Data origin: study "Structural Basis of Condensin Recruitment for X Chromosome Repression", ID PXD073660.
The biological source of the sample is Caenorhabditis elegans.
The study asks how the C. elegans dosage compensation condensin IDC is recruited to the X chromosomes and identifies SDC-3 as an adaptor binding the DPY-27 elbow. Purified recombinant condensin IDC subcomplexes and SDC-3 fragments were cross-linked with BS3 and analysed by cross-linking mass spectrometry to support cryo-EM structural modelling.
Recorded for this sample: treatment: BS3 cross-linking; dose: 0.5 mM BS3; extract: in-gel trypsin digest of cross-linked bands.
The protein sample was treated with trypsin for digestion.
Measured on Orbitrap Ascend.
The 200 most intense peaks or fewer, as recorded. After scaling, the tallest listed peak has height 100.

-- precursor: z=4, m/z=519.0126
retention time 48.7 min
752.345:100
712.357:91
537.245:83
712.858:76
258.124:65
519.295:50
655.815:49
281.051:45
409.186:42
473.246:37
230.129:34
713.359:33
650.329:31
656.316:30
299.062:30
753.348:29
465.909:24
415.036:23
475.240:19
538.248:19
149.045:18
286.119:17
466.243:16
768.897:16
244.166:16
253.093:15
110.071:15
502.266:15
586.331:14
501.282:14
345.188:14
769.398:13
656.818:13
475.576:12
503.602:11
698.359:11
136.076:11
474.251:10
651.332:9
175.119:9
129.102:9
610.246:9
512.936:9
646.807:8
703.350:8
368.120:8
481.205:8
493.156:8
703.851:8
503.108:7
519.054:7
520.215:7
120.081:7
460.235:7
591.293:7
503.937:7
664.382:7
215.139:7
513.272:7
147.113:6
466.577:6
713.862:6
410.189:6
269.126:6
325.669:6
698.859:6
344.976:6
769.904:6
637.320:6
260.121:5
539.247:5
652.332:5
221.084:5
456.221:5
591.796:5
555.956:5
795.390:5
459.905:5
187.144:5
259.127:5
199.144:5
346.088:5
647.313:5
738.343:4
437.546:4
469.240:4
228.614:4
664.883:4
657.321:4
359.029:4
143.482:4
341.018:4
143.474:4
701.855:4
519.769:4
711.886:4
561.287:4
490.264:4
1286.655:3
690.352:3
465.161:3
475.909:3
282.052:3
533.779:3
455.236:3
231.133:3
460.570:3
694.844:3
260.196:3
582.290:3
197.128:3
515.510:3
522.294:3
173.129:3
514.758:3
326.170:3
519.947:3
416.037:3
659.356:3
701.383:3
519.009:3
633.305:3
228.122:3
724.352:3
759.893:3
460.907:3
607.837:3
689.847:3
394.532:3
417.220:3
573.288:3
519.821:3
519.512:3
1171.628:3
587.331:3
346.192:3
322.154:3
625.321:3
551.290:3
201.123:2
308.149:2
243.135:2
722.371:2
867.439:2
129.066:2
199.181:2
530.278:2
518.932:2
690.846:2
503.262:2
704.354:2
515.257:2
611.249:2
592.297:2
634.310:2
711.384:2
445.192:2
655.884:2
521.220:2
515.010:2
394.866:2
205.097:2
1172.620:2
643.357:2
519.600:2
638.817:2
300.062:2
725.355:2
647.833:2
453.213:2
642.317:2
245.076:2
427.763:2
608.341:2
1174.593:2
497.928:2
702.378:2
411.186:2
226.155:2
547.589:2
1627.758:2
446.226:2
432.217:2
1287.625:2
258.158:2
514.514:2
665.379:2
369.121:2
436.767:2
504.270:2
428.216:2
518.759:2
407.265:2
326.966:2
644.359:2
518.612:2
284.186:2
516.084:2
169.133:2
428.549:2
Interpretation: HDDLEKKLSDELLQSM[+15.9949]R (prob. 0.99)
Molecular formula: C86H145N25O32S
Theoretical neutral mass: 2072.0208 Da
Matched intensity: 50%
Backbone bonds with an ion: 14 of 16
Protein: Chromosome condensation protein dpy-27 (dpy-27, P48996)
Residues: 487-503
Protein's organism: Caenorhabditis elegans
Peak assignments: 175.12 y1, 322.15 y2, 409.19 y3, 205.10 y3^2+, 537.25 y4, 269.13 y4^2+, 650.33 y5, 325.67 y5^2+, 253.09 b2, 368.12 b3, 481.21 b4, 610.25 b5, 738.34 b6, 490.26 b8^2+, 533.78 b9^2+, 591.29 b10^2+, 394.53 b10^3+, 655.82 b11^2+, 437.55 b11^3+, 712.36 b12^2+, 475.24 b12^3+, 768.90 b13^2+, 512.94 b13^3+, 258.16 y2-64, 345.19 y3-64, 473.25 y4-64, 260.12 y4-18^2+, 586.33 y5-64, 633.31 y5-17, 582.29 b10-18^2+, 646.81 b11-18^2+, 703.35 b12-18^2+, 759.89 b13-18^2+, 867.44 b15-18^2+, 453.21 a4, 514.51 parent-18^4+, 514.76 parent-17^4+, 519.01 parent^4+, 173.13 int. LS-28, 201.12 int. LS, 215.14 int. LE-28, 243.14 int. LE, 245.08 int. DE, 445.19 int. LSDE, 110.07 immonium H, 326.17 y5^2+ isotope, 346.19 y3-64 isotope, 369.12 b3 isotope, 394.87 b10^3+ isotope, 410.19 y3 isotope, 474.25 y4-64 isotope, 475.58 b12^3+ isotope, 475.91 b12^3+ 2nd isotope, 513.27 b13^3+ isotope, 515.01 parent-17^4+ isotope, 515.26 parent-17^4+ 2nd isotope, 515.51 parent-17^4+ 3rd isotope, 538.25 y4 isotope, 539.25 y4 2nd isotope, 587.33 y5-64 isotope, 591.80 b10^2+ isotope, 592.30 b10^2+ 2nd isotope, 611.25 b5 isotope, 634.31 y5-17 isotope, 647.31 b11-18^2+ isotope, 651.33 y5 isotope, 652.33 y5 2nd isotope, 656.32 b11^2+ isotope, 656.82 b11^2+ 2nd isotope, 657.32 b11^2+ 3rd isotope, 703.85 b12-18^2+ isotope, 704.35 b12-18^2+ 2nd isotope, 712.86 b12^2+ isotope, 713.36 b12^2+ 2nd isotope, 713.86 b12^2+ 3rd isotope, 769.40 b13^2+ isotope, 769.90 b13^2+ 2nd isotope